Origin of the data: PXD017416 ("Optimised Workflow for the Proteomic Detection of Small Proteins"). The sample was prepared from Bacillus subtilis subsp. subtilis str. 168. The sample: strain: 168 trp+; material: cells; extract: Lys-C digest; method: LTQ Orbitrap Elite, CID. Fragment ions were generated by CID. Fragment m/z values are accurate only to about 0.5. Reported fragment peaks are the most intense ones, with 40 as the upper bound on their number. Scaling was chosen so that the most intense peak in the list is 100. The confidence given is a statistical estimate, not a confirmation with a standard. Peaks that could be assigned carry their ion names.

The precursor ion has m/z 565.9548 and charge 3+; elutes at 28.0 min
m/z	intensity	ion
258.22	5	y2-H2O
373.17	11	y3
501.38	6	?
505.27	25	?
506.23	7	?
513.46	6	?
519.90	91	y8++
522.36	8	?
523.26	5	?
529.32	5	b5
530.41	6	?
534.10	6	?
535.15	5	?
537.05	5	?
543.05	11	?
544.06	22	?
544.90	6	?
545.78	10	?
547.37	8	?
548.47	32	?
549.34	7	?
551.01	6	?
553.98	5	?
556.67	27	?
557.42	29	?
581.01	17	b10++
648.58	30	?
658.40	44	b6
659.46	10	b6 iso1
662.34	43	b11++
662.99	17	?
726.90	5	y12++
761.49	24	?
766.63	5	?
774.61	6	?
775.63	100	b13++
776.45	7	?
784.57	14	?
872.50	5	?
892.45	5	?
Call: SRTALEMRTNYPEK
Match probability: 0.90
Modified residues: none
Molecular formula: C71H118N22O24S
Backbone bonds with an ion: 6 of 13
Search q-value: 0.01
Protein's organism: Bacillus subtilis
Measured neutral mass: 1694.843 Da